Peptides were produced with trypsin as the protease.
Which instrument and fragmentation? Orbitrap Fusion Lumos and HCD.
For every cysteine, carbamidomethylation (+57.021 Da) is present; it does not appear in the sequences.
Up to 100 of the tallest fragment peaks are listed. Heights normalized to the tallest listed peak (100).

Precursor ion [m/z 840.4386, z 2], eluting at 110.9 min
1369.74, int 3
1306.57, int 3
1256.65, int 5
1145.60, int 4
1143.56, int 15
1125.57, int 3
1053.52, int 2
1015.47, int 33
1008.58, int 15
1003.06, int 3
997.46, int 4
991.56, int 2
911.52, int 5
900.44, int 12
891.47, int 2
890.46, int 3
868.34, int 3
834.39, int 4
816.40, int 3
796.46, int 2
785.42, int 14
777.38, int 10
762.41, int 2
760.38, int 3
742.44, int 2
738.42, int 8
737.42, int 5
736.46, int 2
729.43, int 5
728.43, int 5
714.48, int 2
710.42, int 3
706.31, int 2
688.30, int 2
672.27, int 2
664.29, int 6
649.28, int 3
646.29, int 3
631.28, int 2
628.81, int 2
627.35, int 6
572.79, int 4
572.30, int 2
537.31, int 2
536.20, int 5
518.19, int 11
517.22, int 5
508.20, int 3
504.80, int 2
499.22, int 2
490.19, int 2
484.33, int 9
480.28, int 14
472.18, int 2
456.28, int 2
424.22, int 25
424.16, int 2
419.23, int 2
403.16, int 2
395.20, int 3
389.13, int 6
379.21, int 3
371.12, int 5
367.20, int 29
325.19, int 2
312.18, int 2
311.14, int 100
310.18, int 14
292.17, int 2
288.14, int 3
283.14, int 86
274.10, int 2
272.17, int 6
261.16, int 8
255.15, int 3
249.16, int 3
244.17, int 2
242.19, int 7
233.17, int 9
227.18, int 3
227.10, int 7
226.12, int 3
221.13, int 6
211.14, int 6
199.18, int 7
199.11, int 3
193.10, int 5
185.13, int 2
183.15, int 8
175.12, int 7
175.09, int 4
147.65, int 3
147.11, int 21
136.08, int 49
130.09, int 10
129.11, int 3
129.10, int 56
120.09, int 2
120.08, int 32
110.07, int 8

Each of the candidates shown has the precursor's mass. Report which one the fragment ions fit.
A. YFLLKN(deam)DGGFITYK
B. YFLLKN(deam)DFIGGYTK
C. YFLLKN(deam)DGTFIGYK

Best fit: C
A count of matched b and y ions gives 12 for A, 11 for B and 15 for C.

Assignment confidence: almost certain, 99%
Assignments: 147.11 (y1 +K); 310.18 (y2 +Y); 367.20 (y3 +G); 480.28 (y4 +I); 627.35 (y5 +F); 785.42 (y7 +GT); 900.44 (y8 +D); 1015.47 (y9 +N(deam)); 1143.56 (y10 +K); 1256.65 (y11 +L); 1369.74 (y12 +L); 311.14 (b2 +YF); 424.22 (b3 +L); 537.31 (b4 +L); 1053.52 (b9); 129.10 (y1-H2O); 130.09 (y1-NH3); 292.17 (y2-H2O); 997.46 (y9-H2O); 1125.57 (y10-H2O); 283.14 (a2); 199.18 (LL-CO internal); 227.18 (LL internal); 233.17 (FL-CO internal); 242.19 (LK internal); 261.16 (FL internal); 274.10 (DGT internal); 389.13 (N(deam)DGT internal); 419.23 (GTFI internal); 120.08 (immonium F); 136.08 (immonium Y)